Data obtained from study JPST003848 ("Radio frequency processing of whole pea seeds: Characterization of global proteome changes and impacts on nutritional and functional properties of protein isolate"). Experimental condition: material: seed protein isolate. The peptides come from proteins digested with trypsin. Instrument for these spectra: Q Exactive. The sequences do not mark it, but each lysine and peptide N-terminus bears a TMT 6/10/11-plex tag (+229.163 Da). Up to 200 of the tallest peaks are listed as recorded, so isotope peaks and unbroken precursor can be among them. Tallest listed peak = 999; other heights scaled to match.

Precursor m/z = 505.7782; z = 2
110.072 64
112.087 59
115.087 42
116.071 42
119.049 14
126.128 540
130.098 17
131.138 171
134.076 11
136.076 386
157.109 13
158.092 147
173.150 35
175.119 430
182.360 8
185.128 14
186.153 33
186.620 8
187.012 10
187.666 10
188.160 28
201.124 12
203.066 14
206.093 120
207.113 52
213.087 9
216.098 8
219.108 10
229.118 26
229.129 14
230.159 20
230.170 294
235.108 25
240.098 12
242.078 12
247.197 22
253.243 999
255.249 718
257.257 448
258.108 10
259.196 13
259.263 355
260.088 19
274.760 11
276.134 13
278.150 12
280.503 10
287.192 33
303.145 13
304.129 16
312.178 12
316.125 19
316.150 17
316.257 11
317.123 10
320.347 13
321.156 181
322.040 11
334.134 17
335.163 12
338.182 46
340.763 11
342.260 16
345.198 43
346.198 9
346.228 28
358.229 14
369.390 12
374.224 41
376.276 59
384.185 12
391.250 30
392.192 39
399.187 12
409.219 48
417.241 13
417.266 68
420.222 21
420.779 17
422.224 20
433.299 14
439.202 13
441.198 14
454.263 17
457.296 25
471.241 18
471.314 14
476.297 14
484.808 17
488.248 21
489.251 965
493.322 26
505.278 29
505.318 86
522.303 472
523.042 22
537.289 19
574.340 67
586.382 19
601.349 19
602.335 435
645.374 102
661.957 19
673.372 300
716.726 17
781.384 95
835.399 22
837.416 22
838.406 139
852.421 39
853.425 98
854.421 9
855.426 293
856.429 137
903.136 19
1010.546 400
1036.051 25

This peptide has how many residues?
The peptide is 7 residues long.

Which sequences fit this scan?
- GSDLAYR, 0.99

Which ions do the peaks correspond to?
112.087 (R-NH3 immonium), 126.128 (reporter), 131.138 (reporter), 136.076 (Y immonium), 157.109 (y1-H2O), 158.092 (y1-NH3), 175.119 (y1), 230.170 (whole tag), 259.196 (a1), 287.192 (b1), 316.150 (int(SDL)), 321.156 (y2-NH3), 338.182 (y2), 346.228 (a2), 374.224 (b2), 392.192 (y3-NH3), 409.219 (y3), 471.241 (b3-H2O), 489.251 (b3), 522.303 (y4), 574.340 (a4), 602.335 (b4), 645.374 (a5), 673.372 (b5), 1010.546 (precursor)

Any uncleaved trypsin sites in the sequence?
None were missed.